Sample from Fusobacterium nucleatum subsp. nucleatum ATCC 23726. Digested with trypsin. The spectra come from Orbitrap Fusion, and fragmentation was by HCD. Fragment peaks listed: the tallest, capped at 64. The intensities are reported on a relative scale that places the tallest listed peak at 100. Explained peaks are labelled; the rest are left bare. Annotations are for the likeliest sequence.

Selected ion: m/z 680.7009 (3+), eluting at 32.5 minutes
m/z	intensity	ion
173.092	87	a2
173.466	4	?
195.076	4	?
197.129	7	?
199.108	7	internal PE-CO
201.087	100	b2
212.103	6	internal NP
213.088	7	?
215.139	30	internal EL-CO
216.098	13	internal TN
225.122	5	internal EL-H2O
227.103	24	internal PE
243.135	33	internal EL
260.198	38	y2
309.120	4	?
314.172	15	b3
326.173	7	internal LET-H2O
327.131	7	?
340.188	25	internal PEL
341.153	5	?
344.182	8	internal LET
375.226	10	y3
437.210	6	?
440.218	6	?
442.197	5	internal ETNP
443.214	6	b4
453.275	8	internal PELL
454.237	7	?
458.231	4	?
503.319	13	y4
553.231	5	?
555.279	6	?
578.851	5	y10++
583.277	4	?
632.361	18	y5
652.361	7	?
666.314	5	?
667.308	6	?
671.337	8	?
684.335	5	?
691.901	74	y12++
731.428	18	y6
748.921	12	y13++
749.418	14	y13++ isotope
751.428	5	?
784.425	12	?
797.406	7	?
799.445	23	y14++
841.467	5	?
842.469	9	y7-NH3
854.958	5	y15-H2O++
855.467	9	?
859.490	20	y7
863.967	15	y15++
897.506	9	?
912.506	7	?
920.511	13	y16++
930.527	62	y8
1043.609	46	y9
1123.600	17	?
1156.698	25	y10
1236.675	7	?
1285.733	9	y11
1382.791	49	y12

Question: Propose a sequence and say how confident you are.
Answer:
1) AELETNPELLAQVEKDLK (prob. 0.99)

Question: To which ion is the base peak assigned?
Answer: The peak at m/z 201.087 is b2: the first 2 residues (AE), charge 1+.

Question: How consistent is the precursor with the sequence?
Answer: Taking 680.7002 as the calculated m/z, the error equals +1.1 ppm.

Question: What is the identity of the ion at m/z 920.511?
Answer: m/z 920.511, ion y16++, the last 16 residues (LETNPELLAQVEKDLK), charge 2+.